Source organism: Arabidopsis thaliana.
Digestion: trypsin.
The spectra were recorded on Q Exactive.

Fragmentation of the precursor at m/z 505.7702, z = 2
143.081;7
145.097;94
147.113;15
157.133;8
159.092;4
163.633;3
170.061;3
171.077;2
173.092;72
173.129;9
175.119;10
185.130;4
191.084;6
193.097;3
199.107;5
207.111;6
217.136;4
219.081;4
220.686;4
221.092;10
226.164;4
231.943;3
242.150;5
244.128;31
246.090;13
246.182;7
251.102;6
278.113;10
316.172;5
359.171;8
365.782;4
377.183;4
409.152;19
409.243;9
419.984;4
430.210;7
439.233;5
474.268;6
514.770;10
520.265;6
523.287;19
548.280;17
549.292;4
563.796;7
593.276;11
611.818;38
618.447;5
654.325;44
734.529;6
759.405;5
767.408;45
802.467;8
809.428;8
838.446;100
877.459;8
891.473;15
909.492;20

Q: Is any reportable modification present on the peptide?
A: Nope.

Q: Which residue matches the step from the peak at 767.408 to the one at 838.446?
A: A gap of 71.038 fits alanine (A), residue mass 71.037.

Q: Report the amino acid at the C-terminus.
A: That is lysine (K).

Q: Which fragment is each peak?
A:
147.113 → y1+ +K
246.182 → y2+ +V
409.243 → y3+ +Y
523.287 → y4+ +N
654.325 → y5+ +M
767.408 → y6+ +L
838.446 → y7+ +A
909.492 → y8+ +A
173.092 → b2+ +TA
244.128 → b3+ +A
145.097 → a2+
143.081 → internal AA
246.090 → internal MN
278.113 → internal NY
377.183 → internal NYV
409.152 → internal MNY
430.210 → internal ALMN

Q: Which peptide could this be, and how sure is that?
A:
  TAALMNYVK (very strong)

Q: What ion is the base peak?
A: The ion y7+ accounts for m/z 838.446: the last 7 residues (ALMNYVK), charge 1+.

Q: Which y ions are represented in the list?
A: y1, y2, y3, y4, y5, y6, y7 and y8.

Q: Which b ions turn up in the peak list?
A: b2 and b3.